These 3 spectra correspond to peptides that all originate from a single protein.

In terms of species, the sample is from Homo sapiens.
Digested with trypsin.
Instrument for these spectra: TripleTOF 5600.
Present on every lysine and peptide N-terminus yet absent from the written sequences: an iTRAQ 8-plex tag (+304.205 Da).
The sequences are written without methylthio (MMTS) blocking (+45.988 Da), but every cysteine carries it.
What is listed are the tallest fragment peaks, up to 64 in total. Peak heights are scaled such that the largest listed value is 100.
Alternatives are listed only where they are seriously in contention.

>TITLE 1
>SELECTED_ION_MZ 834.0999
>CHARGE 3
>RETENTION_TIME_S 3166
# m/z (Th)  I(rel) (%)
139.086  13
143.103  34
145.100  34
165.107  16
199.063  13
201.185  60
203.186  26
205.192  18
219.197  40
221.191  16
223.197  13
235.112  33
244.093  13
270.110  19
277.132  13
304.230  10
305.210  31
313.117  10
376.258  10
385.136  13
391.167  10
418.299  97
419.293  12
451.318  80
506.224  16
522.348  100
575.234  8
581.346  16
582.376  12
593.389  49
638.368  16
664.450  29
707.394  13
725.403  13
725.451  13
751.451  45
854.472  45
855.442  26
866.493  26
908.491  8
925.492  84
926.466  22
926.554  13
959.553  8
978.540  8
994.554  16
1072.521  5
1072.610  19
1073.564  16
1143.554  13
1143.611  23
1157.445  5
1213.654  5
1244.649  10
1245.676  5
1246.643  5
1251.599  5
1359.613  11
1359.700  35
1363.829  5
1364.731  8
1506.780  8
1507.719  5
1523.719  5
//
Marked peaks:
451.32	y1
522.35	y2
593.39	y3
751.45	y5
866.49	y6
994.55	y7
418.30	b1
725.40	b4
854.47	b5
925.49	b6
1143.61	b8
1244.65	b9
1359.70	b10
707.39	b4-H2O
244.09	int(QD)
Likeliest peptide: LYGSEAFATDFQDSAAAK 0.99

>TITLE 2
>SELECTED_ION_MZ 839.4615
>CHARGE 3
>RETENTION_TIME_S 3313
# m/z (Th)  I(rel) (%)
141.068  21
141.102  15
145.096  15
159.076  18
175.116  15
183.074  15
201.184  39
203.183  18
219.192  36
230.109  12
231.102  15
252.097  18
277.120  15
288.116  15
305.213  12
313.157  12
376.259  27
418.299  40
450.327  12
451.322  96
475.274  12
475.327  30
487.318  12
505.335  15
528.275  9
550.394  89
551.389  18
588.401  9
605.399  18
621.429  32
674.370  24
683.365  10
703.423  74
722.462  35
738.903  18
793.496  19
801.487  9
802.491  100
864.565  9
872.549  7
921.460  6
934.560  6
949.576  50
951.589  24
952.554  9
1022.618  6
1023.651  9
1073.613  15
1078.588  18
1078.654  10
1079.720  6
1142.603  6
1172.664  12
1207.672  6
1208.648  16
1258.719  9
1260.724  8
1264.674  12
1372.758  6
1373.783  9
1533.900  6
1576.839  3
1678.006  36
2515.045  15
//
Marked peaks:
451.32	y1
550.39	y2
621.43	y3
722.46	y4
793.50	y5
951.59	y7
1022.62	y8
475.33	b2
588.40	b3
703.42	b4
802.49	b5
949.58	b6
1078.59	b7
1207.67	b8
1264.67	b9
934.56	y7-NH3
159.08	int(GT)
277.12	int(FE)
305.21	whole tag
Likeliest peptide: AVLDVFEEGTEASAATAVK 0.99

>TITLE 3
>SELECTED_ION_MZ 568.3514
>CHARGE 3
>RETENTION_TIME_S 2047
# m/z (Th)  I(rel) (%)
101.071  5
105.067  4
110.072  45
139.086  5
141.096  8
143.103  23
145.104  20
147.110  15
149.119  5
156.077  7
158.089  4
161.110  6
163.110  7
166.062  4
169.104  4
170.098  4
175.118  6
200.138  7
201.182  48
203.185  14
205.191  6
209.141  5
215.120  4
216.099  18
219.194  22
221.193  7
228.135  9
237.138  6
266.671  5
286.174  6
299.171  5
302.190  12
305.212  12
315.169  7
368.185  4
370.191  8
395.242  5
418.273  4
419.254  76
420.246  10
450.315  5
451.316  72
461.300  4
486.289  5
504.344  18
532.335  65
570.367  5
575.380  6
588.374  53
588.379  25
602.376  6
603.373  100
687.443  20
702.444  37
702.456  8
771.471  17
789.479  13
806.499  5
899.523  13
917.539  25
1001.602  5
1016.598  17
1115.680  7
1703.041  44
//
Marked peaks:
451.32	y1
588.38	y2
687.44	y3
1001.60	y6
419.25	b1
532.34	b2
603.37	b3
702.44	b4
789.48	b5
917.54	b6
1016.60	b7
1115.68	b8
570.37	y2-H2O
286.17	y2-NH3^2
771.47	b5-H2O
899.52	b6-H2O
504.34	a2
575.38	a3
1703.04	prec
200.14	int(QV-CO)
216.10	int(SQ)
228.14	int(QV)
101.07	imm(Q)
110.07	imm(H)
305.21	whole tag
Likeliest peptide: NLAVSQVVHK 0.99

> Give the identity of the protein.
Alpha-1-antichymotrypsin (SERPINA3, P01011).

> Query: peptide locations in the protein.
LYGSEAFATDFQDSAAAK (160-177), NLAVSQVVHK (351-360), AVLDVFEEGTEASAATAVK (361-379).

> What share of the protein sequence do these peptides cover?
Sequence coverage is 11% (47 of 423 residues).